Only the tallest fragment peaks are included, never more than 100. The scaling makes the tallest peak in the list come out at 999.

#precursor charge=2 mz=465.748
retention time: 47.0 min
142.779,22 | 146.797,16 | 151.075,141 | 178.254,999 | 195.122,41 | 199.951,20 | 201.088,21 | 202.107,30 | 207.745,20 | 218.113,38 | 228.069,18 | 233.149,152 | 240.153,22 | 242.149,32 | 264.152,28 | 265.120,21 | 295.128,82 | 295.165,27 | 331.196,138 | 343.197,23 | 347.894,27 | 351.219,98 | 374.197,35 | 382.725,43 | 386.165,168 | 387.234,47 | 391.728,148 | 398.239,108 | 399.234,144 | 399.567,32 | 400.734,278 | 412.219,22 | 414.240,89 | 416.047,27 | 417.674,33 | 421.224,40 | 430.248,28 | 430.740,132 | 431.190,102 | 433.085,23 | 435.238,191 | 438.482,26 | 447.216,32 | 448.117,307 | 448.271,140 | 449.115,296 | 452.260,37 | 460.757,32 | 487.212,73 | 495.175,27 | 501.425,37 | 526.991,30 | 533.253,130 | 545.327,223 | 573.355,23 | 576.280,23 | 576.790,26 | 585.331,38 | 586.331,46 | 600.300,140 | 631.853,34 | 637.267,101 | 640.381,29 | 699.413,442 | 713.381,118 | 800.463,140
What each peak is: 545.327 (y5+); 386.165 (b4+); 600.300 (b6+); 331.196 (y3+); 713.381 (b7+); 487.212 (b5+); 218.113 (y2+); 201.088 (y2-NH3+)
Potential peptides:
  GQAETLLQA - strong, 90%
Modifications: none
Chemical formula: C39H67N11O15
Intensity explained: 15%
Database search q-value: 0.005
From protein: Tyrosine-protein phosphatase non-receptor type 6 (PTPN6, P29350)
Position in protein: 118-126
Species: Homo sapiens
Residues whose order the peaks leave open: G1-E4, Q8-A9

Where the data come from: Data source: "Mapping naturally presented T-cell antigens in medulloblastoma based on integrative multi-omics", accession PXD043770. Sample from Homo sapiens. The sample: material: brain tumor tissue; clinical group: medulloblastoma; extract: HLA class I immunoprecipitation (W6/32). Peptides analyzed as is, no protease digest. Spectra from Orbitrap Fusion Lumos, fragmentation method CID.